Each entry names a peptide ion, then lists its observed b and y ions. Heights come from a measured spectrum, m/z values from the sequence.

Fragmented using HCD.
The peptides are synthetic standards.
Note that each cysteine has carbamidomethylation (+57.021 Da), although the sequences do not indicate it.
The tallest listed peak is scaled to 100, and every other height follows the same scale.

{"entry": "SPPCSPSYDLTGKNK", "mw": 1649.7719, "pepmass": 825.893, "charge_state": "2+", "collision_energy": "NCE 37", "mz": [147.113, 185.092, 261.156, 282.145, 389.251, 442.175, 446.272, 529.208, 547.320, 561.793, 660.404, 733.851, 775.431, 782.377, 938.494, 1025.526, 1122.579, 1209.611, 1369.642, 1466.694], "rel": [6, 100, 40, 21, 5, 22, 28, 7, 31, 16, 44, 20, 19, 69, 15, 9, 76, 43, 22, 56], "ion": ["y1", "b2", "y2", "b3", "y3", "b4", "y4", "b5", "y5", "y10++", "y6", "y13++", "y7", "y14++", "y8", "y9", "y10", "y11", "y12", "y13"]}

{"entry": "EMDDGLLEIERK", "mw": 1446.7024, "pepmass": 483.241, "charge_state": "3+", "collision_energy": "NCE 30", "mz": [147.113, 152.111, 261.090, 273.174, 303.214, 337.695, 394.237, 432.257, 450.779, 479.290, 536.803, 545.341, 548.166, 594.317, 659.837, 661.250, 674.383, 787.467, 900.551, 957.573, 1072.600], "rel": [4, 1, 1, 6, 15, 6, 29, 19, 9, 57, 42, 43, 1, 100, 7, 1, 77, 64, 2, 5, 1], "ion": ["y1", "y2++", "b2", "y4++", "y2", "y5++", "y6++", "y3", "y7++", "y8++", "y9++", "y4", "b5", "y10++", "y11++", "b6", "y5", "y6", "y7", "y8", "y9"]}

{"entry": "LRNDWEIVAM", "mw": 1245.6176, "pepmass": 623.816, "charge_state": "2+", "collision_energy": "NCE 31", "mz": [150.058, 221.095, 270.192, 320.164, 343.174, 384.235, 407.696, 464.238, 499.262, 513.772, 685.342, 814.384, 927.468, 1026.537, 1097.574], "rel": [50, 46, 1, 4, 3, 1, 14, 11, 12, 3, 9, 94, 100, 48, 14], "ion": ["y1", "y2", "b2", "y3", "b5++", "b3", "b6++", "b7++", "b4", "b8++", "b5", "b6", "b7", "b8", "b9"]}

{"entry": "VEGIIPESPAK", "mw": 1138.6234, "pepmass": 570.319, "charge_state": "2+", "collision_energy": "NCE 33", "mz": [147.113, 218.150, 229.118, 286.140, 314.669, 315.203, 399.224, 402.235, 512.308, 531.277, 628.330, 741.414, 854.498, 911.520, 1040.562], "rel": [3, 2, 33, 38, 4, 28, 11, 24, 1, 3, 100, 37, 4, 43, 7], "ion": ["y1", "y2", "b2", "b3", "y6++", "y3", "b4", "y4", "b5", "y5", "y6", "y7", "y8", "y9", "y10"]}

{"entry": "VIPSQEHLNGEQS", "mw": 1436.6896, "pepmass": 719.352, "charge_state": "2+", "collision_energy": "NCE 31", "mz": [106.050, 213.160, 234.108, 363.151, 420.173, 521.233, 534.215, 613.276, 647.299, 669.818, 784.358, 904.489, 913.401, 1018.532, 1041.460, 1128.492, 1204.596, 1225.544], "rel": [2, 42, 35, 1, 4, 1, 7, 84, 5, 2, 18, 2, 5, 2, 6, 16, 5, 100], "ion": ["y1", "b2", "y2", "y3", "y4", "y9++", "y5", "y11++", "y6", "y12++", "y7", "b8", "y8", "b9", "y9", "y10", "b11", "y11"]}

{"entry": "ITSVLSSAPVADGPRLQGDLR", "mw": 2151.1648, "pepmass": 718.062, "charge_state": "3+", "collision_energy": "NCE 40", "mz": [175.119, 215.139, 288.203, 302.171, 351.201, 403.230, 460.251, 506.288, 588.310, 697.381, 701.394, 732.900, 776.416, 819.932, 876.474, 954.548, 969.524, 1011.569, 1464.792], "rel": [34, 18, 100, 2, 5, 4, 5, 47, 3, 8, 3, 2, 7, 13, 12, 2, 8, 4, 5], "ion": ["y1", "b2", "y2", "b3", "y6++", "y3", "y4", "y9++", "y5", "y13++", "y6", "y14++", "y15++", "y16++", "y17++", "y8", "y19++", "y9", "y14"]}

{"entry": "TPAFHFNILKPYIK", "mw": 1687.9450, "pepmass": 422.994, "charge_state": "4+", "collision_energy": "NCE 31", "mz": [147.113, 199.108, 260.197, 260.660, 270.145, 277.640, 324.708, 351.174, 379.234, 381.250, 408.195, 417.213, 423.260, 424.920, 437.792, 473.943, 494.813, 497.622, 520.313, 529.973, 554.272, 568.347, 636.877, 648.408, 701.341, 710.411, 745.930, 761.492, 815.383, 874.576, 928.468, 988.619, 1041.552, 1135.687], "rel": [34, 8, 26, 36, 3, 2, 3, 1, 2, 4, 8, 4, 23, 19, 4, 13, 8, 24, 100, 29, 3, 12, 27, 27, 1, 13, 13, 22, 5, 5, 4, 8, 1, 7], "ion": ["y1", "b2", "y2", "y4++", "b3", "b5++", "y5++", "b6++", "y9+++", "y6++", "b7++", "b4", "y3", "y10+++", "y7++", "y11+++", "y8++", "y12+++", "y4", "y13+++", "b5", "y9++", "y10++", "y5", "b6", "y11++", "y12++", "y6", "b7", "y7", "b8", "y8", "b9", "y9"]}

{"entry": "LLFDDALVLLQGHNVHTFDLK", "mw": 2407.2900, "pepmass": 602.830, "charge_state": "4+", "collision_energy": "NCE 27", "mz": [147.113, 227.175, 260.197, 470.249, 507.944, 540.967, 555.788, 578.661, 584.299, 623.340, 640.683, 648.328, 675.335, 679.025, 704.870, 728.048, 760.399, 761.412, 765.743, 788.419, 810.946, 867.489, 887.487, 903.007, 960.521, 1000.571, 1018.034, 1091.568, 1167.591], "rel": [9, 67, 53, 8, 7, 8, 7, 4, 23, 4, 8, 25, 15, 14, 58, 98, 5, 100, 12, 12, 87, 51, 14, 22, 47, 5, 39, 4, 6], "ion": ["y1", "b2", "y2", "y12+++", "y13+++", "y14+++", "y9++", "y15+++", "y10++", "y5", "y17+++", "y11++", "b6", "y18+++", "y12++", "y19+++", "y6", "y13++", "y20+++", "b7", "y14++", "y15++", "b8", "y16++", "y17++", "b9", "y18++", "y19++", "y10"]}

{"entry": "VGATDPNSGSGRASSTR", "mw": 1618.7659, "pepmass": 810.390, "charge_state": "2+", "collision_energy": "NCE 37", "mz": [157.097, 175.119, 228.134, 276.167, 363.199, 411.215, 439.726, 444.209, 450.231, 483.242, 521.268, 540.263, 588.789, 646.303, 760.856, 878.444, 1176.572, 1463.683], "rel": [3, 6, 2, 1, 1, 1, 1, 2, 2, 2, 2, 1, 100, 1, 1, 1, 1, 1], "ion": ["b2", "y1", "b3", "y2", "y3", "y8++", "y9++", "b5", "y4", "y10++", "y5", "y11++", "y12++", "y13++", "y16++", "y9", "y12", "y15"]}

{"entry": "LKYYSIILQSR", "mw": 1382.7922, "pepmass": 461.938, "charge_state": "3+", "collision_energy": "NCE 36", "mz": [175.119, 242.186, 252.150, 262.151, 390.210, 405.250, 503.294, 568.313, 605.348, 616.378, 655.345, 729.462, 768.429, 816.494], "rel": [19, 7, 1, 15, 51, 5, 100, 3, 2, 49, 9, 2, 10, 3], "ion": ["y1", "b2", "y4++", "y2", "y3", "b3", "y4", "b4", "b10++", "y5", "b5", "y6", "b6", "y7"]}

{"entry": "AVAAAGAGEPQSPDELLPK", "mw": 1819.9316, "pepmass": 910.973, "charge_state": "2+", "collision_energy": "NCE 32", "mz": [147.113, 171.113, 242.150, 244.166, 313.187, 357.250, 384.224, 441.246, 470.334, 512.283, 562.303, 569.304, 599.376, 655.335, 698.347, 811.456, 898.488, 1123.599, 1252.642, 1309.663, 1437.722, 1508.759], "rel": [8, 27, 67, 66, 42, 14, 13, 20, 7, 9, 12, 14, 10, 11, 9, 25, 16, 100, 8, 21, 19, 4], "ion": ["y1", "b2", "b3", "y2", "b4", "y3", "b5", "b6", "y4", "b7", "y10++", "b8", "y5", "y12++", "b9", "y7", "y8", "y10", "y11", "y12", "y14", "y15"]}